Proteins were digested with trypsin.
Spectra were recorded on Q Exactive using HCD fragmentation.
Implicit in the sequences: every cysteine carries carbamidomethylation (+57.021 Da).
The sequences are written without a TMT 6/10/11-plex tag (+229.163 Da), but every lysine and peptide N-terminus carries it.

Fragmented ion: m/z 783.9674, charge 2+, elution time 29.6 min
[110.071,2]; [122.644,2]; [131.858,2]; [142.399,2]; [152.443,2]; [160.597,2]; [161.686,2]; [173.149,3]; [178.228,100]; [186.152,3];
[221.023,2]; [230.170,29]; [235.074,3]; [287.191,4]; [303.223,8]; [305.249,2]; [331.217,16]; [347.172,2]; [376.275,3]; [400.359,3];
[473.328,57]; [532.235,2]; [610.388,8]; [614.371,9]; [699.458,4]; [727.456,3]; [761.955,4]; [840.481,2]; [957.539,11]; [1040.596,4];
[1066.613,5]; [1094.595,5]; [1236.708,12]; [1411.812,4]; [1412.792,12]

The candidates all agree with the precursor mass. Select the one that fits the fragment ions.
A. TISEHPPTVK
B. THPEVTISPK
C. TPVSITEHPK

Answer: C
A count of matched b and y ions gives 3 for A, 5 for B and 11 for C.

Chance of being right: 0.99
Identified fragments: 110.071 [H immonium]; 230.170 [whole tag]; 303.223 [a1]; 331.217 [b1]; 376.275 [y1]; 473.328 [y2]; 610.388 [y3]; 614.371 [b4]; 699.458 [a5]; 727.456 [b5]; 840.481 [y5]; 957.539 [b7]; 1040.596 [y7]; 1066.613 [a8]; 1094.595 [b8]; 1236.708 [y9]